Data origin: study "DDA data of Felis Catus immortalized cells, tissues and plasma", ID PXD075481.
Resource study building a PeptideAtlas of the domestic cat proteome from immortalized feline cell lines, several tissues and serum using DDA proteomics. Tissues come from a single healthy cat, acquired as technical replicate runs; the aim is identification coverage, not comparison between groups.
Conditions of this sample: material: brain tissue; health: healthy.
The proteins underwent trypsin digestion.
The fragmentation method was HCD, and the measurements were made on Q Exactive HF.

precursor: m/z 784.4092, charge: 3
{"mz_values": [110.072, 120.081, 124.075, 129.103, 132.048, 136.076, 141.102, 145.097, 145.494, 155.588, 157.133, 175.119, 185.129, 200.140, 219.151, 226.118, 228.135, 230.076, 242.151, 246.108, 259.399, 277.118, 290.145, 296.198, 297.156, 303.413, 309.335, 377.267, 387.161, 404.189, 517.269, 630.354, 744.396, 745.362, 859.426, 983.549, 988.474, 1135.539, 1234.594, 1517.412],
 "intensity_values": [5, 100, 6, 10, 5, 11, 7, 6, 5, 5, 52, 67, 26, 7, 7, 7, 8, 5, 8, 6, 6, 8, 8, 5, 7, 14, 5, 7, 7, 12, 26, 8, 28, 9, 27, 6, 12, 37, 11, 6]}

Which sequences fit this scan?
ALEGFSGTLLQVFEDNLLNDR (confidence 99%)

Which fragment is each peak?
y1 at 175.119, y2 at 290.145, y3 at 404.189, y4 at 517.269, y5 at 630.354, y6 at 744.396, y7 at 859.426, y8 at 988.474, y9 at 1135.539, y10 at 1234.594, b2 at 185.129, y3-NH3 at 387.161, b8-H2O at 745.362, a2 at 157.133, int. QV-CO at 200.140, int. QV at 228.135, int. DN at 230.076, int. LQ at 242.151, int. SGT at 246.108, int. FE at 277.118, imm(F) at 120.081